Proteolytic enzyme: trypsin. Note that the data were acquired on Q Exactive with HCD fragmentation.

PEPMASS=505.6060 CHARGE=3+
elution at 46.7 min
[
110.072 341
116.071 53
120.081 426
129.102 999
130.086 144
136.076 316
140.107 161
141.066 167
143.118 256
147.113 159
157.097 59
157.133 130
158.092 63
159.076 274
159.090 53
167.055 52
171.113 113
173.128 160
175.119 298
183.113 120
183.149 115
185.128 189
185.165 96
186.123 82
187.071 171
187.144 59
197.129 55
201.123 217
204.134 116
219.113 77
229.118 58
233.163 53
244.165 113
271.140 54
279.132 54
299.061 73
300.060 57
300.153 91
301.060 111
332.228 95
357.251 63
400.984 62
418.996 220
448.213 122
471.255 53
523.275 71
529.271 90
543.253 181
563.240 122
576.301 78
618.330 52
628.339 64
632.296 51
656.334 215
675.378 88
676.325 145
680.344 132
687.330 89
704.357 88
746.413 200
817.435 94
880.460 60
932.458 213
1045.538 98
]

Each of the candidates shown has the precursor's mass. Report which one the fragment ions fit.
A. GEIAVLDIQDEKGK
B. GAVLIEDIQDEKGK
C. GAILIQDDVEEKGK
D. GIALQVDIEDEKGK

A, namely GEIAVLDIQDEKGK.

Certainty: 0.99
Fragment assignments: y1 +K (147.11); y2 +G (204.13); y3 +K (332.23); y5 +DE (576.30); y6 +Q (704.36); y7 +I (817.44); y8 +D (932.46); y9 +L (1045.54); y9²⁺ (523.28); b2 +GE (187.07); b3 +I (300.15); b12²⁺ (656.33); y1-H2O (129.10); y1-NH3 (130.09); y2-H2O (186.12); y6-NH3 (687.33); b7-H2O (680.34); b13-NH3²⁺ (676.33); a2 (159.08)